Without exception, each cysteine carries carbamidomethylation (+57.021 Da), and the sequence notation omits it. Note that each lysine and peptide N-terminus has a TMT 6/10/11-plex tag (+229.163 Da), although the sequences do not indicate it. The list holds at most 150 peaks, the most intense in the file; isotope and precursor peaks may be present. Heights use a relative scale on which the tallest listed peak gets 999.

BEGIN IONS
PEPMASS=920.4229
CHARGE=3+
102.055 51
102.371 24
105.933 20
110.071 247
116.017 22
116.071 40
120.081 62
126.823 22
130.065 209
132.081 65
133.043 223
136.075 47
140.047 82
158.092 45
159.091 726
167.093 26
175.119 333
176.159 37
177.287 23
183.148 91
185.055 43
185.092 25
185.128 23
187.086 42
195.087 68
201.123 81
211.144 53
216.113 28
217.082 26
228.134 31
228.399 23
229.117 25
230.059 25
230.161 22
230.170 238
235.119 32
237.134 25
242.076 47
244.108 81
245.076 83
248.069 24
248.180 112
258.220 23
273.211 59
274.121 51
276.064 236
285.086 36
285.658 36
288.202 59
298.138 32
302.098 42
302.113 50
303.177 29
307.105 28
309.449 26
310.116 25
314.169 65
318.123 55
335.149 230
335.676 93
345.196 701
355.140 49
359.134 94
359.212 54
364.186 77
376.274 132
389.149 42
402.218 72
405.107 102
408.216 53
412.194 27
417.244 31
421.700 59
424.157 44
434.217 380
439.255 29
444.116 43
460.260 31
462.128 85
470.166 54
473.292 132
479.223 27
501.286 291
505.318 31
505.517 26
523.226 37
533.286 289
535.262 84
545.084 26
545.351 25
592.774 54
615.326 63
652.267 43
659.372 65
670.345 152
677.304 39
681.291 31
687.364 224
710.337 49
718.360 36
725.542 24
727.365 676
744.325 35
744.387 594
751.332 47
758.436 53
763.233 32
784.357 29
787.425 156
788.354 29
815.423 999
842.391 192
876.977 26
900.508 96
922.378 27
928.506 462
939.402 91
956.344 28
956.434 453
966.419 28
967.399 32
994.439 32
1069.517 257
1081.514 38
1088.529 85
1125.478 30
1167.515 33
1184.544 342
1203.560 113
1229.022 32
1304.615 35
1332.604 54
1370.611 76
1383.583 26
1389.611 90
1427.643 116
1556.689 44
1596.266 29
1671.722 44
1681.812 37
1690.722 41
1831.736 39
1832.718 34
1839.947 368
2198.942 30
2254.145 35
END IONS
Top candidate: N[Deamidated]GVWGAICDEGWDINDGHVVCR
How sure: 0.99
Calculated mass: 2758.2431 Da; Intensity explained: 76%; Bonds covered: 21 of 21; Order taken from the database: none
Ion assignments: 175.119 [y1], 335.149 [y2], 434.217 [y3], 533.286 [y4], 670.345 [y5], 335.676 [y5 2+], 727.365 [y6], 364.186 [y6 2+], 842.391 [y7], 421.700 [y7 2+], 956.434 [y8], 1069.517 [y9], 535.262 [y9 2+], 1184.544 [y10], 592.774 [y10 2+], 1370.611 [y11], 1427.643 [y12], 1556.689 [y13], 1671.722 [y14], 1831.736 [y15], 345.196 [b1], 402.218 [b2], 501.286 [b3], 687.364 [b4], 744.387 [b5], 815.423 [b6], 928.506 [b7], 1088.529 [b8], 1203.560 [b9], 1332.604 [b10], 1690.722 [b13], 158.092 [y1-NH3], 318.123 [y2-NH3], 710.337 [y6-NH3], 939.402 [y8-NH3], 1167.515 [y10-NH3], 677.304 [y11-NH3 2+], 473.292 [a3], 659.372 [a4], 787.425 [a6], 900.508 [a7], 1304.615 [a10], 167.093 [internal GH-CO], 185.128 [internal AI], 195.087 [internal GH], 201.123 [internal DI-CO], 216.113 [internal WG-CO], 217.082 [internal DE-CO], 228.134 [internal IN], 229.117 [internal DI], 237.134 [internal HV], 244.108 [internal WG], 245.076 [internal DE], 248.069 [internal CD-CO], 274.121 [internal IC], 276.064 [internal CD], 302.098 [internal DEG], 302.113 [internal WD], 310.116 [internal DGH], 359.134 [internal GWD], 389.149 [internal ICD], 405.107 [internal CDE], 424.157 [internal NDGH], 462.128 [internal CDEG], 102.055 [immonium E], 110.071 [immonium H], 133.043 [immonium C(cam)], 159.091 [immonium W], 230.170 [intact tag]

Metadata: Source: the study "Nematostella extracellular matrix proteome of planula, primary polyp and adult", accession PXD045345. Sampled organism(s): Nematostella vectensis. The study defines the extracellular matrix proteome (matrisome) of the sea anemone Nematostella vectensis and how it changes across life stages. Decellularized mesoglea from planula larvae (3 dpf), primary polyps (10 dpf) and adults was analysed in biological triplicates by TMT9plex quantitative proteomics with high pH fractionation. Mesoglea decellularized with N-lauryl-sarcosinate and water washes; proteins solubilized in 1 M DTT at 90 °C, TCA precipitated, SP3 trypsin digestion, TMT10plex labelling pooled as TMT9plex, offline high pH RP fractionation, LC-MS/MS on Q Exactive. Experimental condition: material: decellularized mesoglea (extracellular matrix). The sample was digested using trypsin. Run on Q Exactive.